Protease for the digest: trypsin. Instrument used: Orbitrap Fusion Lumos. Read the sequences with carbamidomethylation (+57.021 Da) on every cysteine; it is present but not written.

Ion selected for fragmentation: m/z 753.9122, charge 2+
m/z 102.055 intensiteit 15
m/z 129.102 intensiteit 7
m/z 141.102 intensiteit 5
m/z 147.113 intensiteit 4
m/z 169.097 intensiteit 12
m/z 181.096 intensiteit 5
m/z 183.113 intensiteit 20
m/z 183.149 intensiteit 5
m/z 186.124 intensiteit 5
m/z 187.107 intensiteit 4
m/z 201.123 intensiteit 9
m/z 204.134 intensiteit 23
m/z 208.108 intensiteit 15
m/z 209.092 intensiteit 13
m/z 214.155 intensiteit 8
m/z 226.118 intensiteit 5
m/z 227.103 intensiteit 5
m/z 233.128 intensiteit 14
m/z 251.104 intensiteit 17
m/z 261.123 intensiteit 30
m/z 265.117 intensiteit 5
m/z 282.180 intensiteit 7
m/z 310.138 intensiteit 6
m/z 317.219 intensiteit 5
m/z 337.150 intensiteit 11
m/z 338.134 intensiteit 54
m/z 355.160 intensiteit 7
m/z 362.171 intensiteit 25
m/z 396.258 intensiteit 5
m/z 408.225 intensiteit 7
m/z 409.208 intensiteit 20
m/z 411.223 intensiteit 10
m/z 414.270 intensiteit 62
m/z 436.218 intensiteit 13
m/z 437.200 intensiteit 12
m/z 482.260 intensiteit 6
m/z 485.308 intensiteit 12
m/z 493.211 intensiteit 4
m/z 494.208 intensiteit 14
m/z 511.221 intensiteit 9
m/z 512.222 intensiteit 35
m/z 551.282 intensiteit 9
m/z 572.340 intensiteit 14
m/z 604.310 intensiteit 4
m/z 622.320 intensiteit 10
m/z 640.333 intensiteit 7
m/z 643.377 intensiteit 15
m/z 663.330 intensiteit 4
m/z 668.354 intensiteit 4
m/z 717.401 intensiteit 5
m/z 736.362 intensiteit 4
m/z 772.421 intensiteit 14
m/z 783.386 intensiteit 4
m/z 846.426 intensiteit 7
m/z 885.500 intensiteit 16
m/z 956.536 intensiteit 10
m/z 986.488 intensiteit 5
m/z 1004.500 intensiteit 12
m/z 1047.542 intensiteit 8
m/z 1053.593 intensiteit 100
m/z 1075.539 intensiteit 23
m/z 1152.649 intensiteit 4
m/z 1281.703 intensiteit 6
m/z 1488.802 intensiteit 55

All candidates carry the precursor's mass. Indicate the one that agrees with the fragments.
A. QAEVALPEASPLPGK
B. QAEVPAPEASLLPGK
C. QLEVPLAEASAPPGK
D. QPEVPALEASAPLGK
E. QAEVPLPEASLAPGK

Candidate D, QPEVPALEASAPLGK. b and y ions matched in the spectrum: 3 for A, 3 for B, 2 for C, 16 for D and 6 for E.

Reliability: high, 99%
Assignments: {"y11+": 1053.593, "y4+": 414.270, "b3-NH3+": 338.134, "b11-H2O+": 1075.539, "y2+": 204.134, "y9+": 885.500, "immonium E": 102.055, "y7+": 643.377, "b2-H2O+": 208.108, "y6+": 572.340, "y8+": 772.421, "b4-H2O+": 436.218, "b2-NH3+": 209.092, "b4-NH3+": 437.200, "y5+": 485.308, "int(PA)": 169.097, "b10-H2O+": 1004.500, "b3-H2O+": 337.150, "b6+": 622.320, "int(PALE)": 411.223, "y10+": 956.536, "b5+": 551.282, "b3+": 355.160, "b8-H2O+": 846.426, "y1-H2O+": 129.102, "int(PAL)": 282.180, "int(PALEA)": 482.260, "y13+": 1281.703, "int(PE)": 227.103, "int(PA-CO)": 141.102, "b2+": 226.118, "y2-H2O+": 186.124, "y3+": 317.219, "y4-H2O+": 396.258, "y1+": 147.113, "y2-NH3+": 187.107, "b6-H2O+": 604.310}